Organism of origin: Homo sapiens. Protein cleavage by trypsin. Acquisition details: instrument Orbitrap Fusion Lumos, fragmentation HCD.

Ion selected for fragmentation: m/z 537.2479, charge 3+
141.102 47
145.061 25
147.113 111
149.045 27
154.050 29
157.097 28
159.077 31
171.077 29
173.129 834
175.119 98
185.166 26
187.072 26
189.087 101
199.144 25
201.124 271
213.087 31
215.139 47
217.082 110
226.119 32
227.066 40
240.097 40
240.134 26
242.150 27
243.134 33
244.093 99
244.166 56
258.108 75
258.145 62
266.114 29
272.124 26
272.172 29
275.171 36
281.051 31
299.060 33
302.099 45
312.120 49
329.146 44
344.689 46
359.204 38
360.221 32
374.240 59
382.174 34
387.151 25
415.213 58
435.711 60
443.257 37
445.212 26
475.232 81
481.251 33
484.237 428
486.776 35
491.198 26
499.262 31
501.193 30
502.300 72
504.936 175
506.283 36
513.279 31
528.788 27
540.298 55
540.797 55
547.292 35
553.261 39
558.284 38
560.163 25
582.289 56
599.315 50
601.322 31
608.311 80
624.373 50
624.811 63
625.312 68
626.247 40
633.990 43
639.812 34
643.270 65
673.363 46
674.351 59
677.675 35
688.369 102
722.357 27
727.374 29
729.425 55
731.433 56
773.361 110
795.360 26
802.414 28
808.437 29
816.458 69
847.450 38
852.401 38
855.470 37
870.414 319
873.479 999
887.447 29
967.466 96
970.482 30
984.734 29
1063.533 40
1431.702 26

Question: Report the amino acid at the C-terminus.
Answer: Lysine (K)

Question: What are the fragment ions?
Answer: [(147.113, "y1+"), (415.213, "y3+"), (773.361, "y7+"), (870.414, "y8+"), (435.711, "y8++"), (967.466, "y9+"), (484.237, "y9++"), (244.093, "b2+"), (501.193, "b4+"), (643.270, "b6+"), (852.401, "y8-H2O+"), (475.232, "y9-H2O++"), (227.066, "b2-NH3+"), (626.247, "b6-NH3+"), (240.134, "AAP internal"), (272.124, "EAA internal"), (329.146, "QEA internal"), (553.261, "PPGSVD internal")]

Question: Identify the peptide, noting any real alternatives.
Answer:
- DQQEAAPPGSVDHMK 0.99

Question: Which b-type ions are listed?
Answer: b2, b4 and b6.

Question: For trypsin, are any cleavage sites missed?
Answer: The peptide contains none.

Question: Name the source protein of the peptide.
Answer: Cingulin (CGN, Q9P2M7), residues 301 to 315.